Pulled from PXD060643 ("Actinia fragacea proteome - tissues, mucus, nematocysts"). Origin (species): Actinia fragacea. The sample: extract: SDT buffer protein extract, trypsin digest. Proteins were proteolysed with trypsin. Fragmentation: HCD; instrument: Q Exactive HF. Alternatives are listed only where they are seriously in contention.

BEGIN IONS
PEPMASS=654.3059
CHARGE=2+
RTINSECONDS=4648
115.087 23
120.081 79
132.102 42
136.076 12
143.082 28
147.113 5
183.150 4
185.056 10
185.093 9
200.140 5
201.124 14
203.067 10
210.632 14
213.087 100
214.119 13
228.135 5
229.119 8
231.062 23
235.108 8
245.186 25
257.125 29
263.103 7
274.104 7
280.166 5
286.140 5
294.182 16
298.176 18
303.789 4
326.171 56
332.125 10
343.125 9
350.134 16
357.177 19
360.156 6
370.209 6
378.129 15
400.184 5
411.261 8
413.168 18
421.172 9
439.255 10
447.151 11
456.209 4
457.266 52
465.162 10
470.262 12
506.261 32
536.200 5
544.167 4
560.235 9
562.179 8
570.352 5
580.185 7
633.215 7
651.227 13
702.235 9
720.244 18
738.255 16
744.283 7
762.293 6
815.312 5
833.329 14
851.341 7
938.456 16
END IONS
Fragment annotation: {"y1": 132.102, "y2": 245.186, "y4": 457.266, "y5": 570.352, "b2": 231.062, "b3": 378.129, "b4": 465.162, "b5": 580.185, "b6": 651.227, "b7": 738.255, "b8": 851.341, "y4-H2O": 439.255, "b4-H2O": 447.151, "b5-H2O": 562.179, "b6-H2O": 633.215, "b7-H2O": 720.244, "b8-H2O": 833.329, "a2": 203.067, "a3": 350.134, "internal SDA": 274.104, "internal SLP-H2O": 280.166, "internal SLP": 298.176, "internal LPD": 326.171, "internal FSDA": 421.172, "immonium F": 120.081}
Suggested sequence: DDFSDASLPDIL
Match probability: 99%
Monoisotopic mass: 1306.5929 Da
Precursor mass error: +3.3 ppm
Bond coverage: 9 of 11
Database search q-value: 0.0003
Source protein: Alpha-actinin-1-like (LOC116297027, A0A6P8HXB0)
Specificity: one end was not made by the enzyme
Order taken from the database: P9-D10